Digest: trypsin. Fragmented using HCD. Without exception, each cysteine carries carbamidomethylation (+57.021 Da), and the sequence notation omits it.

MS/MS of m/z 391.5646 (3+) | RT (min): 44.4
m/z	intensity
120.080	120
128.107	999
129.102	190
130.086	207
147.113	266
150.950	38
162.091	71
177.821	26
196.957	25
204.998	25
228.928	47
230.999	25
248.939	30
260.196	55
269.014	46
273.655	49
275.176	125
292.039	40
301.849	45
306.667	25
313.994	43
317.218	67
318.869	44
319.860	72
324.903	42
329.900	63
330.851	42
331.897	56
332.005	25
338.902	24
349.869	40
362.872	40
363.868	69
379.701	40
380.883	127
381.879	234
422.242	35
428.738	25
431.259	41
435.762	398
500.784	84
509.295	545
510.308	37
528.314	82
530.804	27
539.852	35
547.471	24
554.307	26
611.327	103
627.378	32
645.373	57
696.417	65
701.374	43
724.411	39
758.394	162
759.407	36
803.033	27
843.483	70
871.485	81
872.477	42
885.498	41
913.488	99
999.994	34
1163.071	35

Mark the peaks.
147.113  y1
260.196  y2
317.218  y3
431.259  y4
528.314  y5
627.378  y6
435.762  y8^2+
509.295  y9^2+
273.655  b4^2+
645.373  b5
428.738  b7^2+
913.488  b8
129.102  y1-18
130.086  y1-17
500.784  y9-17^2+
724.411  b6-18
128.107  a1
275.176  a2
885.498  a8
120.080  imm(F)

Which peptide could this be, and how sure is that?
(+42.01)-LFSRVPNGLK
Probability correct: 99%

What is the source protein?
Cullin-3 (CUL3, Q13618), residues 302 to 311.

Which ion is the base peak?
The signal at m/z 128.107 is annotated a1: the first residue (L), charge 1+, minus CO.

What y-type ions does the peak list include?
y1, y2, y3, y4, y5, y6, y8 and y9.